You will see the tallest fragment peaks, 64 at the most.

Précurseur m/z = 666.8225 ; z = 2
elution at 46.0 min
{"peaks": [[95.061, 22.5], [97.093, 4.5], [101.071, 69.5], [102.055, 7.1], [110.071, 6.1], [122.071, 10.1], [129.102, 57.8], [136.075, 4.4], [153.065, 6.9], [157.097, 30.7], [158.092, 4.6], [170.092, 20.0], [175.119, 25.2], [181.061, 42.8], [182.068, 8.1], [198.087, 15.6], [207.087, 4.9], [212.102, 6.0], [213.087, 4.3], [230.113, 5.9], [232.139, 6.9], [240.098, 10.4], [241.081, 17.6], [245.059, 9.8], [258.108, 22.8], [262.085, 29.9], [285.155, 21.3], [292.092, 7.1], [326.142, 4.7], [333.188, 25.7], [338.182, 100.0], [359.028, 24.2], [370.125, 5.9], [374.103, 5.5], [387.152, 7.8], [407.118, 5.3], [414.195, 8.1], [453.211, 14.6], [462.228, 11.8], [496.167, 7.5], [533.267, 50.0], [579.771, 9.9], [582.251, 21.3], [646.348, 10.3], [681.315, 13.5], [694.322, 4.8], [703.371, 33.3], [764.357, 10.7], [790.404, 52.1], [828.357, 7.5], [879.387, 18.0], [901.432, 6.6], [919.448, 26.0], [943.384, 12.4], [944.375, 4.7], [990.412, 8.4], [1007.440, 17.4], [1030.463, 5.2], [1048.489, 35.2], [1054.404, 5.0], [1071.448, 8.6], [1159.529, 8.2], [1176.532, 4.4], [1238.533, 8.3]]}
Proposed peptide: GVQEESGLAETGR - 0.99
Mods: none
Mass error: -1.0 ppm
Share of listed intensity explained: 47%
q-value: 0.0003
Measured neutral mass: 1331.630 Da
Stretches of unproven order: G1-V2
Explained peaks: {"101.071": "Q immonium", "102.055": "E immonium", "129.102": "a2+", "157.097": "b2+", "158.092": "y1-NH3+", "175.119": "y1+", "232.139": "y2+", "285.155": "b3+", "333.188": "y3+", "387.152": "QEE internal", "414.195": "b4+", "462.228": "y4+", "533.267": "y5+", "579.771": "y11-H2O++", "646.348": "y6+", "703.371": "y7+", "790.404": "y8+", "901.432": "y9-H2O+", "919.448": "y9+", "1048.489": "y10+", "1159.529": "y11-NH3+"}
Apparently also in the isolation window: NM[Oxidation]QDM[Oxidation]VEDYR, 2+, precursor 666.76. Ions: b2+ 262.085, y2+ 338.182, y3+ 453.211, y4+ 582.251, y5+ 681.315, y6+ 828.357, y7+ 943.384

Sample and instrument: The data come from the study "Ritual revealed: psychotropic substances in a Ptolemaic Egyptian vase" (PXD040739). Experimental condition: material: archaeological vase residue (pulverized pottery); extract: SDS digest with trypsin (S-Trap). Proteolysis was carried out with trypsin. Instrument = Q Exactive Plus; fragmentation = HCD.